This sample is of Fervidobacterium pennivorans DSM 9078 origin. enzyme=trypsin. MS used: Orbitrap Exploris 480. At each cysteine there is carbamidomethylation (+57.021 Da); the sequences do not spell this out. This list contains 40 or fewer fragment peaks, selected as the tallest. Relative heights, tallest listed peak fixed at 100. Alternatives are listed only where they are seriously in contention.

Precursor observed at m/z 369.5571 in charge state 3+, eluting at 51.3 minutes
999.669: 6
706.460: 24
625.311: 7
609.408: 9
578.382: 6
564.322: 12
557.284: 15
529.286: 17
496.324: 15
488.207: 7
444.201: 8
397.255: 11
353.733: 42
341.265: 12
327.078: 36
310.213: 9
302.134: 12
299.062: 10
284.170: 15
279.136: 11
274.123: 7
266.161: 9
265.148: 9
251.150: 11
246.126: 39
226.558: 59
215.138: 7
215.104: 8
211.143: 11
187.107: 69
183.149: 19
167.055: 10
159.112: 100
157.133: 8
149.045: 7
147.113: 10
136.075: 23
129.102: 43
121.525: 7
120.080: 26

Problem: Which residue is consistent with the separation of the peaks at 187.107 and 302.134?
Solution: Subtraction gives 115.027, which matches the residue mass of aspartate (D) (115.027).

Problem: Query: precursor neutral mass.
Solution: With 1.00728 as the proton mass, (m/z − 1.00728) × 3 = 1105.649 Da.

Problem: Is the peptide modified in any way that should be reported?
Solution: None to report.

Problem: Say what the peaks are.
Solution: {"y1": 147.113, "y2": 284.170, "y3": 397.255, "y4": 496.324, "y5": 609.408, "y6": 706.460, "y6^2+": 353.733, "b2": 187.107, "b3": 302.134, "y1-18": 129.102, "y2-18": 266.161, "a2": 159.112, "internal PL-28": 183.149, "internal PL": 211.143, "internal VD": 215.104, "internal LH": 251.150, "internal VPL": 310.213}

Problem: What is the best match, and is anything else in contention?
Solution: SVDVPLVLHK (99%)

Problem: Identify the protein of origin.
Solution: Uncharacterized protein (Ferpe_0255, H9UA58), residues 207 to 216.

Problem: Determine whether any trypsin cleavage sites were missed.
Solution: None.

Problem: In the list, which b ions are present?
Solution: b2 and b3.